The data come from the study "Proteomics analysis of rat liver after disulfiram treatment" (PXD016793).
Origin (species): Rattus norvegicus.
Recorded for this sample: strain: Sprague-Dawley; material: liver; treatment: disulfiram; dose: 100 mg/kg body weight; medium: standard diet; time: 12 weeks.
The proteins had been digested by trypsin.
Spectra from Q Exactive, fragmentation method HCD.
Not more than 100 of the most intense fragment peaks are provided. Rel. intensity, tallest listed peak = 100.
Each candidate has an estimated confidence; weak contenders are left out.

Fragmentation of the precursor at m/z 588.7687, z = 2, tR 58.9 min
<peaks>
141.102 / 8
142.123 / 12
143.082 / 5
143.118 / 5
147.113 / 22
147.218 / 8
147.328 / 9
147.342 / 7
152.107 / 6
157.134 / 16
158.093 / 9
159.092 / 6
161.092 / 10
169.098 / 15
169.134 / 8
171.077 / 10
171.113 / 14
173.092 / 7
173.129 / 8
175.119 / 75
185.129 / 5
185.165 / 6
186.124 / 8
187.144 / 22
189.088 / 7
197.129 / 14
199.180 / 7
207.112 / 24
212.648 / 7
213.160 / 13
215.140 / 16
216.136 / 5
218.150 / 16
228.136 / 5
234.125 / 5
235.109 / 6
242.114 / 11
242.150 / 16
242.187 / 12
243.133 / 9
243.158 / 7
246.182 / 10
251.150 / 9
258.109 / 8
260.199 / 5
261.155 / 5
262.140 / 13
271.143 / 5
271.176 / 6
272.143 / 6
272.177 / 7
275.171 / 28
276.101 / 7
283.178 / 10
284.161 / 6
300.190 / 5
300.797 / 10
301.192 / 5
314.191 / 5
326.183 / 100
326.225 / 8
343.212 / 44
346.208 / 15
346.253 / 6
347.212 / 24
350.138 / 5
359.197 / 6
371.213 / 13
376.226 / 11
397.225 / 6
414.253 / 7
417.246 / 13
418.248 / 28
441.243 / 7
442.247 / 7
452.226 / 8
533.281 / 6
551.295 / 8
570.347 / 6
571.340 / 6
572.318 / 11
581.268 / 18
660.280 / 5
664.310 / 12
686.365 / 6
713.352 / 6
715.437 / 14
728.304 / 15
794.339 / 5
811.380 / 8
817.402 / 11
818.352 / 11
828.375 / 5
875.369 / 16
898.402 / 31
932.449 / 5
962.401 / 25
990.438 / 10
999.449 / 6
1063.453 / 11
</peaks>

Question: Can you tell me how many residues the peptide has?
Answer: Peptide length = 9 residues.

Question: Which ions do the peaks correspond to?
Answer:
y1-NH3: 158.093
y1: 175.119
a2: 187.144
b2-H2O: 197.129
b2: 215.140
b3-H2O: 284.161
y3: 452.226
y4: 581.268
y5-CH4SO: 664.310
y5: 728.304
y6: 875.369
y7-CH4SO: 898.402
y7: 962.401
y8-CH4SO: 999.449
y8: 1063.453

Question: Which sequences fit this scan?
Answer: {"LTSFM[Oxidation]ENYR": "90%"}